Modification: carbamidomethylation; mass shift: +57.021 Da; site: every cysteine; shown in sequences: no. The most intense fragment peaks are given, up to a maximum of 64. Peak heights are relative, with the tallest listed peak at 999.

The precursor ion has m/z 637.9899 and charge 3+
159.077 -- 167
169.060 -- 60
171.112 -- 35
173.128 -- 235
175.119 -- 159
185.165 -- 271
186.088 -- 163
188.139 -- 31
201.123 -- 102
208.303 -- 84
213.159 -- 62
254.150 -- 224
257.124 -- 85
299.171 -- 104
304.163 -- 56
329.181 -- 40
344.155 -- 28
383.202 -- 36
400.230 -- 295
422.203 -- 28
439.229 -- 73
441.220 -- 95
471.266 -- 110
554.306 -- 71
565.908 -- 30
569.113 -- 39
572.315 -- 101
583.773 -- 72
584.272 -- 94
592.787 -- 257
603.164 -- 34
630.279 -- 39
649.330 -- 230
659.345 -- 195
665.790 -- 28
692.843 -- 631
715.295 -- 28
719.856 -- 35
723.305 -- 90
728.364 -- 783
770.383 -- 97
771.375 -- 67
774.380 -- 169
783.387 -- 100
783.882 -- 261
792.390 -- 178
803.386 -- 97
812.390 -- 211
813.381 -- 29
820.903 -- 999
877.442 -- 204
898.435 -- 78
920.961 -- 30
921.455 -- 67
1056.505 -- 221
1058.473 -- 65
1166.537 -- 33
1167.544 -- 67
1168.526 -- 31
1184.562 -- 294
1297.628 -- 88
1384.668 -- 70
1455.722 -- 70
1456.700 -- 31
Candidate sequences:
#1 ASLGQASIQN(-nh3)GKDSTAPQR, probability 0.70
Measured neutral mass: 1910.948 Da
Matched peaks:
159.077 -- 167 b2
169.060 -- 60 ?
171.112 -- 35 LG internal
173.128 -- 235 SL-CO internal
175.119 -- 159 y1
185.165 -- 271 ?
186.088 -- 163 GQ internal
188.139 -- 31 ?
201.123 -- 102 SL internal
208.303 -- 84 ?
213.159 -- 62 ?
254.150 -- 224 b3-H2O
257.124 -- 85 GQA internal
299.171 -- 104 LGQ internal
304.163 -- 56 ?
329.181 -- 40 b4
344.155 -- 28 GQAS internal
383.202 -- 36 y3-NH3
400.230 -- 295 y3
422.203 -- 28 ?
439.229 -- 73 b5-H2O
441.220 -- 95 ?
471.266 -- 110 y4
554.306 -- 71 y5-H2O
565.908 -- 30 ?
569.113 -- 39 ?
572.315 -- 101 y5
583.773 -- 72 y11-H2O++
584.272 -- 94 y11-NH3++
592.787 -- 257 y11++
603.164 -- 34 ?
630.279 -- 39 ?
649.330 -- 230 y12++
659.345 -- 195 y6
665.790 -- 28 ?
692.843 -- 631 y13++
715.295 -- 28 ?
719.856 -- 35 y14-NH3++
723.305 -- 90 ?
728.364 -- 783 y14++
770.383 -- 97 ?
771.375 -- 67 ?
774.380 -- 169 y7
783.387 -- 100 y15-H2O++
783.882 -- 261 y15-NH3++
792.390 -- 178 y15++
803.386 -- 97 ?
812.390 -- 211 y16-NH3++
813.381 -- 29 ?
820.903 -- 999 y16++
877.442 -- 204 y17++
898.435 -- 78 ?
920.961 -- 30 y18++
921.455 -- 67 ?
1056.505 -- 221 y10
1058.473 -- 65 ?
1166.537 -- 33 ?
1167.544 -- 67 y11-NH3
1168.526 -- 31 ?
1184.562 -- 294 y11
1297.628 -- 88 ?
1384.668 -- 70 y13
1455.722 -- 70 y14
1456.700 -- 31 ?

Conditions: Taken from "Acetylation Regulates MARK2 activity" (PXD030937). The sample derives from Homo sapiens. The sample: strain: 293A; material: immunopurified MARK2 gel band from transfected cells; genotype: MARK2-K82R (kinase inactive) overexpression. The sample was digested using trypsin. Recorded with HCD fragmentation (instrument: Q Exactive HF).